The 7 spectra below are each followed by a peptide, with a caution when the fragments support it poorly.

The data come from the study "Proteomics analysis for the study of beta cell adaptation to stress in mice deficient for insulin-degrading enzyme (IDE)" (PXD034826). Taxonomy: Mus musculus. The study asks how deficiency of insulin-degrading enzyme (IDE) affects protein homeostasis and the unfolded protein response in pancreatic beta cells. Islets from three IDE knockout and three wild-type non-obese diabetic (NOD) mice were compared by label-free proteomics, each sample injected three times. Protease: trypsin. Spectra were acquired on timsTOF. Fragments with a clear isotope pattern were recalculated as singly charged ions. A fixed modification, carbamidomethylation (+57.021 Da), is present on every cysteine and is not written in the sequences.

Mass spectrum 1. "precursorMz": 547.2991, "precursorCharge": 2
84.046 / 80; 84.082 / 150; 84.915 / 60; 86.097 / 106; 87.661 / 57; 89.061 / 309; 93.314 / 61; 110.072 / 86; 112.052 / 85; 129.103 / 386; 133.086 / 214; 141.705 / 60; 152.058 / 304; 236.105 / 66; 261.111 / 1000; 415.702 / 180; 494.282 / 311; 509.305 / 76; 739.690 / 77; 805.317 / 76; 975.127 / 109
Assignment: KDIWGYRR (confidence 60%)
Annotation:
Imm-K-NH3: 84.08
Imm-L/I: 86.10
y3: 494.28

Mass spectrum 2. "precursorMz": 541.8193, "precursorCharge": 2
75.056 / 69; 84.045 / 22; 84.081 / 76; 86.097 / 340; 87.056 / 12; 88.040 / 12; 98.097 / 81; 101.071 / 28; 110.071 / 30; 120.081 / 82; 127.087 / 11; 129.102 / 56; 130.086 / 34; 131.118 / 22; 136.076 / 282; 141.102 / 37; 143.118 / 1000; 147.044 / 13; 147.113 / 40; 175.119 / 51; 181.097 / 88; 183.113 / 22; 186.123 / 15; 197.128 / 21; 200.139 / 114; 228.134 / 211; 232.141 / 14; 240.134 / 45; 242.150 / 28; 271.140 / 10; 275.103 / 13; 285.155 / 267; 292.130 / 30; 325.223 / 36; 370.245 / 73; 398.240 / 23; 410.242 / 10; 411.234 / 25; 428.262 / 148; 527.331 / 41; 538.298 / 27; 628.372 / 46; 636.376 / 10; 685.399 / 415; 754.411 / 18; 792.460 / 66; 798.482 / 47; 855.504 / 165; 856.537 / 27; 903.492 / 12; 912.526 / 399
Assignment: QVGVALPKDR (confidence 50%); or QGVVALPKDR (confidence 20%)
The order of two neighbouring residues is in doubt.
Annotation (top candidate):
Imm-Q-NH3: 84.05
Imm-K-NH3: 84.08
Imm-L/I: 86.10
Imm-D: 88.04
a1: 101.07
y1: 175.12
a2: 200.14
b2: 228.13
b3: 285.16
y5: 628.37
y7: 798.48
y8: 855.50

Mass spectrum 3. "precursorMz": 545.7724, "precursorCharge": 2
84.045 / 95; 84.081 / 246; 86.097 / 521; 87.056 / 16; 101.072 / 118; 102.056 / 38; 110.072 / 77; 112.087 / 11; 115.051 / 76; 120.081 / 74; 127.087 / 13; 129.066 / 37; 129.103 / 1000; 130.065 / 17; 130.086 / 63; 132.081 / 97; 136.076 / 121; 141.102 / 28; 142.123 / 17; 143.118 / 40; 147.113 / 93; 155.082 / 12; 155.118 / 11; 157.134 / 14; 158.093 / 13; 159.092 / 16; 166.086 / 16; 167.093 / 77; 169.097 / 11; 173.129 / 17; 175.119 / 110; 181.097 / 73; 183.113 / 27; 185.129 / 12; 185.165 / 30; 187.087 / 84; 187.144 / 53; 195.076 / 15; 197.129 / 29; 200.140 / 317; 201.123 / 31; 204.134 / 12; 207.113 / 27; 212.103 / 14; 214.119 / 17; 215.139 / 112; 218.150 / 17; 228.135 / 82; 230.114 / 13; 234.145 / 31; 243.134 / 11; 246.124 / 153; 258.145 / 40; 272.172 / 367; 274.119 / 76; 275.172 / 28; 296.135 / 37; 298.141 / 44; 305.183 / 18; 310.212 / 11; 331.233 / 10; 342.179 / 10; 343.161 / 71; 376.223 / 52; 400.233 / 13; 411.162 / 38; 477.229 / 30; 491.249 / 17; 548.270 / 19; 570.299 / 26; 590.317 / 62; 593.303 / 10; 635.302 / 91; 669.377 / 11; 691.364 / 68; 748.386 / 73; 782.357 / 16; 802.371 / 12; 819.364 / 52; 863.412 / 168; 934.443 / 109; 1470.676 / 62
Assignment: QVLMSMEPR (confidence 90%)
Mods: none | Formula: C45H79N13O14S2 | Error: -0.8 ppm | Share of listed intensity explained: 31% | Taxon: Mus musculus
Annotation:
Imm-E-H2O: 84.05
Imm-L/I: 86.10
a1: 101.07
Imm-E: 102.06
Imm-R-NH3: 112.09
y1-NH3: 158.09
y1: 175.12
a2: 200.14
b2: 228.14
y2: 272.17
y7: 863.41

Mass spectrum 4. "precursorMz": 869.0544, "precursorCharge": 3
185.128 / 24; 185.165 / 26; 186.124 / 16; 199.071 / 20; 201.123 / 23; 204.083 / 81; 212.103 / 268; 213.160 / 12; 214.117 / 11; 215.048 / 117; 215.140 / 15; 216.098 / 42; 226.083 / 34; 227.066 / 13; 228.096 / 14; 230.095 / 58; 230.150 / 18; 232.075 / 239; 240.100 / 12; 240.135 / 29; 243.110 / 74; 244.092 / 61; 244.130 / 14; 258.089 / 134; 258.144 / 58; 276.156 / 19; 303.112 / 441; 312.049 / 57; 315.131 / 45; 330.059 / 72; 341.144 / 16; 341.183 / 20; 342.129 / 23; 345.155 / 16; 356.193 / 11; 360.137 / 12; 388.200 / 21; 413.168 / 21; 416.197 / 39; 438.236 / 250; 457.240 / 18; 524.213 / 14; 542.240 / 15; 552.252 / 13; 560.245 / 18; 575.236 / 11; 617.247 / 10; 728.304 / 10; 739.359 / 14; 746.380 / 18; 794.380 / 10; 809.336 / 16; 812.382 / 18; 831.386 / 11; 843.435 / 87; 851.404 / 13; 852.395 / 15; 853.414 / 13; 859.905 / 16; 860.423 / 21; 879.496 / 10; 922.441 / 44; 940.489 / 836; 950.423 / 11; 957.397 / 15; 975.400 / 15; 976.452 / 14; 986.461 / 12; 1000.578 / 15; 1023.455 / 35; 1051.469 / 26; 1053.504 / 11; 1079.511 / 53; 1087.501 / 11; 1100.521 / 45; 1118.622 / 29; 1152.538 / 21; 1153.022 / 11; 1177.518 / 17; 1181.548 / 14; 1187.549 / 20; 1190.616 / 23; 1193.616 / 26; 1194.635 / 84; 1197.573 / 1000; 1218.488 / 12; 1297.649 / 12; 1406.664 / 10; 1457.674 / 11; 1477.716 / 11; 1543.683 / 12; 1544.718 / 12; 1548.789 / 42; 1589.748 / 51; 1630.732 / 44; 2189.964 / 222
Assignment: ACALGSEQSASSCVPCPPGHYIEK (confidence 99%)
Mods: only the fixed ones | Formula: C108H169N31O38S3 | Error: +0.3 ppm | Share of listed intensity explained: 62% | Taxon: Mus musculus
Annotation:
int. AL: 185.13
a2: 204.08
int. QS: 216.10
int. PC-CO: 230.10
b2: 232.08
int. PC: 258.09
y2-H2O: 258.14
y2: 276.16
b3: 303.11
a4: 388.20
b4: 416.20
b6-H2O: 542.24
b6: 560.25
y6: 746.38
y7: 843.44
y8: 940.49
y17-NH3^2: 950.42
b10-H2O: 957.40
y18^2: 1023.46
y9: 1100.52
y22^2: 1187.55
y10: 1197.57
y13: 1543.68
y14: 1630.73
y20: 2189.96

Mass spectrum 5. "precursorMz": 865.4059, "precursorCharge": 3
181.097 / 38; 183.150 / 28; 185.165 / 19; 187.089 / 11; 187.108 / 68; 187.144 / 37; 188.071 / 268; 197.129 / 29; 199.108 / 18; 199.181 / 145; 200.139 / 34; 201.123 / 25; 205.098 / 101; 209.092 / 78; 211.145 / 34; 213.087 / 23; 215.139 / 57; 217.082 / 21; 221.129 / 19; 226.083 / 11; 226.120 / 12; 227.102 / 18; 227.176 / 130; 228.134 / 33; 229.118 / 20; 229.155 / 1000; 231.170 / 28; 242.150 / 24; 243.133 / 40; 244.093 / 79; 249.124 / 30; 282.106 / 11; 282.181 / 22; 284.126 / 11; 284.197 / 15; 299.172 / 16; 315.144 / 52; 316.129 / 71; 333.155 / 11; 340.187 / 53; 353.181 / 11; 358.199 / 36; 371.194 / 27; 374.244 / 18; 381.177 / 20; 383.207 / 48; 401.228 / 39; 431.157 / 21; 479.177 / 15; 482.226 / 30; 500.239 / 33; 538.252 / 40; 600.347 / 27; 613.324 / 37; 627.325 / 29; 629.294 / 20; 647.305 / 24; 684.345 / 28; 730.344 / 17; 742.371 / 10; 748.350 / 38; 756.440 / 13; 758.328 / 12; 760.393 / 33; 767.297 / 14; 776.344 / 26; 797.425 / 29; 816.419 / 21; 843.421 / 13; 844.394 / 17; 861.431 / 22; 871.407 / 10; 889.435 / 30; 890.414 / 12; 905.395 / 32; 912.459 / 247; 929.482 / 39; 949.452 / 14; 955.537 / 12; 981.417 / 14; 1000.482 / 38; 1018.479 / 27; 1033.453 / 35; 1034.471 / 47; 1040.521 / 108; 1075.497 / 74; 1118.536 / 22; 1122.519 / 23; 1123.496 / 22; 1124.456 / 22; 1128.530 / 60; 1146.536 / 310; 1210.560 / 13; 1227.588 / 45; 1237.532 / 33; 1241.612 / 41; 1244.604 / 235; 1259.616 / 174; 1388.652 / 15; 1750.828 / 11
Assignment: LLFTDDSDSENLPFRPEGLDQW (confidence 90%)
Mods: none | Formula: C116H168N28O40 | Error: -0.5 ppm | Share of listed intensity explained: 19% | Taxon: Mus musculus
Annotation:
y1-H2O: 187.09
a2: 199.18
y1: 205.10
b2: 227.18
y2-H2O: 315.14
y2-NH3: 316.13
y2: 333.16
b3: 374.24
y3-NH3: 431.16
y7: 844.39
y8: 1000.48
b20-H2O^2: 1122.52
b10: 1123.50
y10-NH3: 1227.59
b11: 1237.53
y10: 1244.60
b15: 1750.83

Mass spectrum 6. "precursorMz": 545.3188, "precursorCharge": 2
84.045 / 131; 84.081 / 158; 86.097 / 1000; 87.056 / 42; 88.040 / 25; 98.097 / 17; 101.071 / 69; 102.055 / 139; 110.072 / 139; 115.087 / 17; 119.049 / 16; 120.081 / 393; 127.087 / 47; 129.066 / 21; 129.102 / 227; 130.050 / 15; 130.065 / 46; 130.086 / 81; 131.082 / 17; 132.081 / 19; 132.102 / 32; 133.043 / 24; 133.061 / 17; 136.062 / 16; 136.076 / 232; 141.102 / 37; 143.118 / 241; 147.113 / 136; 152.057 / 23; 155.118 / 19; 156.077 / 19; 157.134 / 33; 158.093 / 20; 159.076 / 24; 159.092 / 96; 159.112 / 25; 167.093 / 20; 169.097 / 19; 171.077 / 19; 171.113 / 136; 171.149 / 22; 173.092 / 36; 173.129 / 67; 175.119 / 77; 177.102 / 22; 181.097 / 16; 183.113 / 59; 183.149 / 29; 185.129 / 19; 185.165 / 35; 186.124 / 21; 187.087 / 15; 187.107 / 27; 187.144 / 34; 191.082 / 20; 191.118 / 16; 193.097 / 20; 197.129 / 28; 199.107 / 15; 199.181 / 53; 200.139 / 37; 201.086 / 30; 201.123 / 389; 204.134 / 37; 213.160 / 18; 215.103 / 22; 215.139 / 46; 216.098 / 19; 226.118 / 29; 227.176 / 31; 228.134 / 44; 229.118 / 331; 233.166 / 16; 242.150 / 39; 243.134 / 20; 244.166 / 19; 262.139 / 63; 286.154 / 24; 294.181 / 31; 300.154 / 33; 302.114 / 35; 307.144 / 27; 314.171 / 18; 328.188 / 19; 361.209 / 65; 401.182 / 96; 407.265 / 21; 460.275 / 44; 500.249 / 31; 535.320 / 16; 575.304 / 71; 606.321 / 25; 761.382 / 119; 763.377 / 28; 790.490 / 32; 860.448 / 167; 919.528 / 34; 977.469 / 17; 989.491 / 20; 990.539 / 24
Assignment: VAEAALQIFK (confidence 99%)
Mods: none | Formula: C51H84N12O14 | Error: +0.0 ppm | Share of listed intensity explained: 44% | Taxon: Mus musculus
Annotation:
Imm-E-H2O: 84.05
Imm-K-NH3: 84.08
Imm-L/I: 86.10
Imm-Q: 101.07
Imm-E: 102.06
Imm-F: 120.08
y1-H2O: 129.10
y1-NH3: 130.09
a2: 143.12
y1: 147.11
b2: 171.11
y2: 294.18
b3: 300.15
y3: 407.27
y8^2: 460.28
y4: 535.32
y7: 790.49
y8: 919.53

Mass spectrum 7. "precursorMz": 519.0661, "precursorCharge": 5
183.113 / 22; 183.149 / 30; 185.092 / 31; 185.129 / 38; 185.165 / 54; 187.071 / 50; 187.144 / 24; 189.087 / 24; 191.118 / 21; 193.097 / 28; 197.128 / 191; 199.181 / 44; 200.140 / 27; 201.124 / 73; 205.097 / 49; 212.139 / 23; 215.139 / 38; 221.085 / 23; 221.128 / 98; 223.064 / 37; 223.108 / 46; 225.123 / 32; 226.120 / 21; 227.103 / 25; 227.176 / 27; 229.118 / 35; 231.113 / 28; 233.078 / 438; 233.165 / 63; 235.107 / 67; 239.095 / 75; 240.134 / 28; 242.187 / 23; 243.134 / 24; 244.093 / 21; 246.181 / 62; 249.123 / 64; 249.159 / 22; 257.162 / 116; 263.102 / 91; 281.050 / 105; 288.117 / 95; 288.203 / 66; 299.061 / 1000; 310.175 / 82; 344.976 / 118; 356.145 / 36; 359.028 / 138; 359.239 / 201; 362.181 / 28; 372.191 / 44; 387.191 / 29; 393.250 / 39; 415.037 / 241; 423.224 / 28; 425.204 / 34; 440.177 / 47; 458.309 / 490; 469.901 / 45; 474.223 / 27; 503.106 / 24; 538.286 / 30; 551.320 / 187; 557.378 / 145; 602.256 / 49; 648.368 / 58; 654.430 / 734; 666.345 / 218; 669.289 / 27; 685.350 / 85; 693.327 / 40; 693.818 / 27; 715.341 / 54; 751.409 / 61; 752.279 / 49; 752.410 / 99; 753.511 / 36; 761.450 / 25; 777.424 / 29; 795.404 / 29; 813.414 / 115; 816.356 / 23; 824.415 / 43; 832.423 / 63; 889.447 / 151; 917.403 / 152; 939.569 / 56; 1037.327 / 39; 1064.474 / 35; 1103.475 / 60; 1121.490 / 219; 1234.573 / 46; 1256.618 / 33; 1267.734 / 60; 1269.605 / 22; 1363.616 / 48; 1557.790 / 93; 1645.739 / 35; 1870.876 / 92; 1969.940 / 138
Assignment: TFSHELSDFGLESTTGEVPVVAIR (confidence 99%)
Mods: none | Formula: C115H179N29O39 | Error: +1.0 ppm | Share of listed intensity explained: 31% | Taxon: Mus musculus
Annotation:
a2: 221.13
b2-H2O: 231.11
b2: 249.12
int. TGE: 288.12
y2: 288.20
y3: 359.24
y4: 458.31
y5: 557.38
b5: 602.26
y6: 654.43
b6: 715.34
b8: 917.40
y9: 939.57
b9: 1064.47
b10-H2O: 1103.48
b10: 1121.49
b11: 1234.57
b12: 1363.62